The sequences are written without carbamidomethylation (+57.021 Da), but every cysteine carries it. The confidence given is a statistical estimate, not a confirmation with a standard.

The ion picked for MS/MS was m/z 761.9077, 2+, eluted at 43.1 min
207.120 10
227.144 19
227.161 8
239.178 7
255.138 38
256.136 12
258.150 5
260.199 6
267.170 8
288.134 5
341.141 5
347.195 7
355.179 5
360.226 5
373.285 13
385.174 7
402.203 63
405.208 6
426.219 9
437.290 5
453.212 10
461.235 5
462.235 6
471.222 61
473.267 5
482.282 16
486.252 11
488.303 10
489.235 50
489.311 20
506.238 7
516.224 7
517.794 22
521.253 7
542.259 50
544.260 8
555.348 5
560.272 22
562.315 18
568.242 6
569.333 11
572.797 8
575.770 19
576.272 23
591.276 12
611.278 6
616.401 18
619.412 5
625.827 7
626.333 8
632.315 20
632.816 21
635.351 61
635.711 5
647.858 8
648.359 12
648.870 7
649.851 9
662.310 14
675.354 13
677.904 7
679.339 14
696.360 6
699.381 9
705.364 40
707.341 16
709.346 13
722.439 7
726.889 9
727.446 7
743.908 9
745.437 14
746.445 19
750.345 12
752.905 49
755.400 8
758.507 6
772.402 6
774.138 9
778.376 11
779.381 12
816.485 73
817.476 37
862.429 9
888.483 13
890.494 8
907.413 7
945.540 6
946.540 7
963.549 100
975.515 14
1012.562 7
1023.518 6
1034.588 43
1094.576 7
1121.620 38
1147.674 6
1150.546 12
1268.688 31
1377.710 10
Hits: {"[+26.0157]-IDFSAFAEKDLLK": "85%"}
Matched intensity: 56%
Cleavages seen: 10 of 12
Protein match: Phosphoribosylformylglycinamidine synthase (purL, A0AAC9D1L1)
Residues: 850-862
Observed mass: 1521.801 Da
Fragment ions:
b(2) 255.138
y(2) 260.199
y(3) 373.285
b(3) 402.203
int(FSAF) 453.212
b(4)-H2O 471.222
y(8)-H2O(2+) 473.267
y(8)(2+) 482.282
int(EKDL) 486.252
y(4) 488.303
b(4) 489.235
y(9)(2+) 517.794
b(5)-H2O 542.259
b(5) 560.272
b(10)(2+) 575.770
b(10)(2+) 13C 576.272
y(5) 616.401
y(11)-NH3(2+) 626.333
b(11)(2+) 632.315
b(11)(2+) 13C 632.816
b(6) 707.341
y(6)-H2O 727.446
y(6) 745.437
parent-H2O(2+) 752.905
b(7) 778.376
y(7) 816.485
b(8) 907.413
y(8)-H2O 945.540
y(8)-NH3 946.540
y(8) 963.549
y(9) 1034.588
y(10) 1121.620
b(10) 1150.546
y(11) 1268.688

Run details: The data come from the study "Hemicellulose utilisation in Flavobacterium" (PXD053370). The sample derives from Flavobacterium sp. F52. Sample conditions: strain: DSM2064 (UW101); material: whole cells; medium: minimal A medium with glucose. The digest was prepared with trypsin. The spectra were recorded on Orbitrap Fusion.